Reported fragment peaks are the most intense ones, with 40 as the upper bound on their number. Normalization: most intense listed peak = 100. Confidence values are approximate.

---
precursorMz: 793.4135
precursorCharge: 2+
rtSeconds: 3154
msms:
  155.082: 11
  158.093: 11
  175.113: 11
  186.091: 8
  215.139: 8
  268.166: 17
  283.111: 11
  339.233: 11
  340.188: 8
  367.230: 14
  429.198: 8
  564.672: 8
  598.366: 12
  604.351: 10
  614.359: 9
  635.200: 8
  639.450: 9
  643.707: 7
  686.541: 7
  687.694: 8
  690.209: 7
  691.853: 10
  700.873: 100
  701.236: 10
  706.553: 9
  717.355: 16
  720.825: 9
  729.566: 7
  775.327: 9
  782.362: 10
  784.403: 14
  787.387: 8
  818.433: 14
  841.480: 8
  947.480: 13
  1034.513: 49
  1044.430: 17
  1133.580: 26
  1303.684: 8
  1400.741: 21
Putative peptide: NAPGLVSETLQEATR
Certainty: 90%
PTMs: none
Chemical formula: C66H112N20O25
Monoisotopic mass: 1584.8107 Da
Share of listed intensity explained: 52%
Cleavages seen: 6 of 14
Protein: Myb family DNA-binding domain-containing protein (TGME49_321450, S8FBK3)
Residues: 942-956
Taxon: Toxoplasma gondii
Precursor neutral mass: 1584.812 Da
Peak assignments:
m/z 155.082: int(PG)
m/z 158.093: a2
m/z 215.139: int(TL)
m/z 268.166: int(PGL)
m/z 700.873: y13^2
m/z 784.403: precursor-H2O^2
m/z 818.433: y7
m/z 947.480: y8
m/z 1034.513: y9
m/z 1133.580: y10
m/z 1303.684: y12
m/z 1400.741: y13

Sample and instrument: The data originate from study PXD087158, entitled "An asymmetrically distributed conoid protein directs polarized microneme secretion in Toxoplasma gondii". The sample analysed here came from Toxoplasma gondii ME49. Sample details: extract: streptavidin enrichment of biotinylated proteins, in-gel tryptic digest. Digestion protease: trypsin.